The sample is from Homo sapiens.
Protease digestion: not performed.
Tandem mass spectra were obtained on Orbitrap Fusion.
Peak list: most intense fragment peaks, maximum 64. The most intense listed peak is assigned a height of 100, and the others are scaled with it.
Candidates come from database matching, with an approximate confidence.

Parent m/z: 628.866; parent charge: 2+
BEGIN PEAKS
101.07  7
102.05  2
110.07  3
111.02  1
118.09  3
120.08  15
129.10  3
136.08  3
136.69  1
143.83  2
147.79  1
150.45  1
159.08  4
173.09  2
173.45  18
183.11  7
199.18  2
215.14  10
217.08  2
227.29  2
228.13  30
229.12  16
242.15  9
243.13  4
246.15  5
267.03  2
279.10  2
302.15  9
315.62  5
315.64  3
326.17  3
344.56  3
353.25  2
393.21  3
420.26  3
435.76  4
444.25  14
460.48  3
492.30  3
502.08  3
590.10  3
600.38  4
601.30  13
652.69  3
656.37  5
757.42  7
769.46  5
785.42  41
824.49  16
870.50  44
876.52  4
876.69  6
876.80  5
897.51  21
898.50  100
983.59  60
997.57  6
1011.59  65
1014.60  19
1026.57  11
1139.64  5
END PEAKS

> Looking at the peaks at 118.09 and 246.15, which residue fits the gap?
The match is glutamine (Q): gap 128.06, residue mass 128.06.

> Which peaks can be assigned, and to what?
118.09  y1
246.15  y2
1014.60  y9
243.13  b2
601.30  b5
785.42  b7
393.21  b7(2+)
898.50  b8
1011.59  b9
1139.64  b10
228.13  y2-H2O
229.12  y2-NH3
997.57  y9-NH3
215.14  a2
757.42  a7
870.50  a8
983.59  a9
217.08  internal ES
242.15  internal LQ
101.07  imm(Q)
102.05  imm(E)

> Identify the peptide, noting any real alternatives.
IESDRLALLQV, probability 0.99

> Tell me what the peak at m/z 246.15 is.
That peak, m/z 246.15, is y2: the last 2 residues (QV), charge 1+.

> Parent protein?
Hexokinase HKDC1 (HKDC1, Q2TB90), residues 789 to 799; number of other genes with the same peptide: 1.